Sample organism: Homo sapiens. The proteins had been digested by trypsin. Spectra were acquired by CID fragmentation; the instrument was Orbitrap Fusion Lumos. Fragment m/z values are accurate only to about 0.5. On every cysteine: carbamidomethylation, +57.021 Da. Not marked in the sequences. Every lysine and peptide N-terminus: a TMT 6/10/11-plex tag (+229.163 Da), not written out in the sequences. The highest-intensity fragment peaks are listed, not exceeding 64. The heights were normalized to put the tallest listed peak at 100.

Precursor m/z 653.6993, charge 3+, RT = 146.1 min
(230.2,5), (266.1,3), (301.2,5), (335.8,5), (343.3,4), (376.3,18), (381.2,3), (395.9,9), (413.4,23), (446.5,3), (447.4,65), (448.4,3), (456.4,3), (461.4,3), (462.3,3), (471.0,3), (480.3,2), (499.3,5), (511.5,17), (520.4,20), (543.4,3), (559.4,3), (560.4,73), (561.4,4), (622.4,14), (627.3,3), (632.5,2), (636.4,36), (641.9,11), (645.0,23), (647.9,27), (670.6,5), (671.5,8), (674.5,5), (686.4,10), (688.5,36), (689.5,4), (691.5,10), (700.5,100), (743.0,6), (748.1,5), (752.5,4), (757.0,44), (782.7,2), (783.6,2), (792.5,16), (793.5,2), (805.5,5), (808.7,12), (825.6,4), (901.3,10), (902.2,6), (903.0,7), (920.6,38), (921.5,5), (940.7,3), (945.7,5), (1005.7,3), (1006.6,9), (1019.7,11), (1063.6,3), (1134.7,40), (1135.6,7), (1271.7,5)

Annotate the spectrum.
[(700.5, "b10 2+"), (560.4, "y3"), (447.4, "y2"), (757.0, "b11 2+"), (1134.7, "b8"), (920.6, "b6"), (688.5, "y4"), (636.4, "b9 2+"), (647.9, "prec-H2O 3+"), (413.4, "y5 2+"), (520.4, "y7 2+"), (376.3, "y1"), (511.5, "y7-H2O 2+"), (792.5, "b12 2+"), (1019.7, "b7"), (691.5, "b10-H2O 2+"), (671.5, "y4-NH3"), (1135.6, "b8 isotope"), (1271.7, "b9"), (674.5, "b4"), (921.5, "b6 isotope"), (670.6, "y4-H2O"), (805.5, "b5"), (825.6, "y5"), (561.4, "y3 isotope"), (689.5, "y4 isotope"), (343.3, "b1"), (752.5, "y11 2+"), (471.0, "y6 2+"), (456.4, "b2"), (940.7, "y6"), (448.4, "y2 isotope")]

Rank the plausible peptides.
ILSMMDVDHQIAK, 99%

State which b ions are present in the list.
b1, b2, b4, b5, b6, b7, b8, b9, b10, b11 and b12.